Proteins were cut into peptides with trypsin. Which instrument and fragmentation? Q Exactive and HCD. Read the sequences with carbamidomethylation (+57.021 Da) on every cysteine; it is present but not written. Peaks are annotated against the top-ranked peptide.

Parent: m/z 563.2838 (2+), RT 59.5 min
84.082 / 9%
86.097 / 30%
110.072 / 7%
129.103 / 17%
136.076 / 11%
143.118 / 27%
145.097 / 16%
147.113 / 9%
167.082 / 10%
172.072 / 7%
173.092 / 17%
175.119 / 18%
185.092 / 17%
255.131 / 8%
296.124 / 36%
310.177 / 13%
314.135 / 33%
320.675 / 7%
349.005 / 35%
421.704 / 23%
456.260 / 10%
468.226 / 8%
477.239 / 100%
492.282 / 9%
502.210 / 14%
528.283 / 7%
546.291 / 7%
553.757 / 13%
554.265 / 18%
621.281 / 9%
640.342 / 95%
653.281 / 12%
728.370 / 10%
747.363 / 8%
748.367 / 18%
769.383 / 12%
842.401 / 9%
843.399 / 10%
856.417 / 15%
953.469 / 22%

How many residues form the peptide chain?
Residue count: 11.

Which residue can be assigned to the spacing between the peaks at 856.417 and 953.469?
The peaks are 97.052 apart, matching proline (P) with residue mass 97.053.

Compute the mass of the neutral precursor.
The value is 1124.553 Da, the product of (m/z − 1.00728) and 2.

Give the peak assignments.
* 175.12 = y1
* 456.26 = y4
* 640.34 = y6
* 320.68 = y6++
* 769.38 = y7
* 856.42 = y8
* 953.47 = y9
* 477.24 = y9++
* 173.09 = b2
* 145.10 = a2
* 167.08 = PS-H2O internal
* 185.09 = PS internal
* 296.12 = PSE-H2O internal
* 314.14 = PSE internal

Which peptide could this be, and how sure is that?
ATPSEPSPPSR (99%)

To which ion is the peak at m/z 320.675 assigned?
m/z 320.675 corresponds to y6++, i.e. the last 6 residues (PSPPSR), charge 2+.

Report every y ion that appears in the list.
y1, y4, y6, y7, y8 and y9.